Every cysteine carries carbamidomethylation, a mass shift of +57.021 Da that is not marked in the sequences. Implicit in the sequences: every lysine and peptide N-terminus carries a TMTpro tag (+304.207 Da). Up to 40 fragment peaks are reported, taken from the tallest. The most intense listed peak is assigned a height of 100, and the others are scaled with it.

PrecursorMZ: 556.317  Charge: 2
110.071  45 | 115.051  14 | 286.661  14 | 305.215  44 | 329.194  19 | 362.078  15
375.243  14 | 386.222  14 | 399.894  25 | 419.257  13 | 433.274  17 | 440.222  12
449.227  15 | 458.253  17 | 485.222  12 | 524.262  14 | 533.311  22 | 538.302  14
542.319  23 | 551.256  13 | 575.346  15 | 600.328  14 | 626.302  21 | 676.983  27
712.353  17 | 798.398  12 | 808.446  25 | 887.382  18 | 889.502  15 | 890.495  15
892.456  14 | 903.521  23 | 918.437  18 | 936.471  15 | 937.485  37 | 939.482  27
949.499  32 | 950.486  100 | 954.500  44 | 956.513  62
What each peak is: y3 (329.194), b2 (419.257), b4 (575.346), y4-NH3 (449.227), H immonium (110.071), whole tag (305.215)
Best match: GGGVAHGPR [90%]
PTMs: only the fixed ones
Chemical formula: C41[13C]7H79N15[15N]2O13
Cleavages seen: 3 of 8
Taxon: Homo sapiens
Measured neutral mass: 1110.619 Da

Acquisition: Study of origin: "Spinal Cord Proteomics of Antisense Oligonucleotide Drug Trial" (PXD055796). Organism(s): Homo sapiens. The sample: run type: fraction series; material: spinal cord tissue; extract: high-pH reversed-phase peptide fraction; fraction: 60. Proteins were digested with trypsin. How were the spectra acquired? On Orbitrap Astral, using HCD.